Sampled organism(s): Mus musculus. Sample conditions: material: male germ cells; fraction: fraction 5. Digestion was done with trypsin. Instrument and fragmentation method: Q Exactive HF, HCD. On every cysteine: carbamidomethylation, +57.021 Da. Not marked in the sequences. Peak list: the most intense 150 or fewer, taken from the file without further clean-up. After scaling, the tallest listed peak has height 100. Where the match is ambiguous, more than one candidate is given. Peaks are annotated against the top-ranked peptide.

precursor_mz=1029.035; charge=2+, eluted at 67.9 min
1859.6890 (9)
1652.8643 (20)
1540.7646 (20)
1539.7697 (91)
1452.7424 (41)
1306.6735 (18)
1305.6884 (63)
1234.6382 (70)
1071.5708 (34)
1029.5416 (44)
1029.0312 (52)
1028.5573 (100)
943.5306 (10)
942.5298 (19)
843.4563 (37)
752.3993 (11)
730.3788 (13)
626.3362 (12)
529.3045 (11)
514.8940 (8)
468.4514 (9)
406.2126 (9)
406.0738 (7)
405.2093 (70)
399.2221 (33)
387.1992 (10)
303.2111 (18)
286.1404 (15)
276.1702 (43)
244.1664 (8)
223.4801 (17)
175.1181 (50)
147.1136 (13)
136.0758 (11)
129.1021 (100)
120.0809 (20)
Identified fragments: 175.12: y1; 303.21: y2; 529.30: y4; 730.38: y6; 843.46: y7; 942.53: y8; 1071.57: y9; 1234.64: y10; 1305.69: y11; 1452.74: y12; 1539.77: y13; 1652.86: y14; 276.17: b2; 405.21: b3; 752.40: b6; 387.20: b3-H2O; 1029.03: parent 2+; 120.08: imm. F; 136.08: imm. Y; 406.21: b3 M+1; 943.53: y8 M+1; 1029.54: parent 2+ M+1; 1540.76: y13 M+1
Best match: FKEISFAYEVLSNPEKR
Reliability: very high, 99%
Modified residues: none
Molecular formula: C95H145N23O28
Monoisotopic mass: 2056.0629 Da
Matched intensity: 69%
Backbone bonds with an ion: 13 of 16
Protein: DnaJ homolog subfamily A member 2 (Dnaja2, Q9QYJ0)
Location: 47-63
Observed mass: 2056.055 Da
Order not shown by the fragments: F1-K2, S12-N13, P14-E15